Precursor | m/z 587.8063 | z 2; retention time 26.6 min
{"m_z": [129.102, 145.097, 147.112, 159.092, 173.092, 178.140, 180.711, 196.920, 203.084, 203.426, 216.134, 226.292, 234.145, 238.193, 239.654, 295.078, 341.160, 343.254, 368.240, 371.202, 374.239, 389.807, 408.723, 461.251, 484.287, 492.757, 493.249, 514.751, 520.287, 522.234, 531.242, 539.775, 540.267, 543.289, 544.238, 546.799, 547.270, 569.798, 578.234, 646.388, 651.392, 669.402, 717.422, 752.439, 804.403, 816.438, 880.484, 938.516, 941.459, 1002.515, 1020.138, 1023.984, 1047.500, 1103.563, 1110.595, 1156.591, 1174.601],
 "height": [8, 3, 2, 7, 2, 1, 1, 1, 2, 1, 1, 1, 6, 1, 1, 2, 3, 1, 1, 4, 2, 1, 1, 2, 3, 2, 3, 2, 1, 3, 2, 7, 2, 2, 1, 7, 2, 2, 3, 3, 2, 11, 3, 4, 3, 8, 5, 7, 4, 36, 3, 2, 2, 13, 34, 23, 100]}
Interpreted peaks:
y1 +K 147.112
y2 +S 234.145
y3 +H 371.202
y4 +I 484.287
y6 +GK 669.402
y7 +M[Oxidation] 816.438
y7++ 408.723
y8 +W 1002.515
y9 +T 1103.563
b2 +AT 173.092
b7 804.403
b8 +H 941.459
b9++ +S 514.751
y1-H2O 129.102
y2-H2O 216.134
y6-H2O 651.392
y7-CH4SO 752.439
y8-CH4SO 938.516
y8-H2O++ 492.757
y8-NH3++ 493.249
b3-H2O 341.160
a2 145.097
precursor 1174.601
W immonium 159.092
Putative peptide: ATWM[Oxidation]GKIHSK (prob. 99%)
Modified residues: oxidation on M4
Theoretical neutral mass: 1173.5965 Da
Precursor error: +1.3 ppm
Bond coverage: 8 of 9
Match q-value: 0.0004
Protein: Xaa-Pro dipeptidase (PEPD, P12955)
Protein positions: 105-114
Organism: Homo sapiens
Stretches of unproven order: G5-K6

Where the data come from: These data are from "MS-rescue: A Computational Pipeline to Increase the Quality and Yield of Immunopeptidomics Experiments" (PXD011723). Species: Homo sapiens. Conditions of this sample: strain: Jurkat; material: cells; health: T-cell acute lymphoblastic leukemia; treatment: lysis with sodium deoxycholate; dose: 0.25% (w/v); extract: HLA class I immunoprecipitation (W6/32); fraction: pooled even fractions. The workflow contained no protease digestion step. Mass spectrometer used: Orbitrap Fusion Lumos.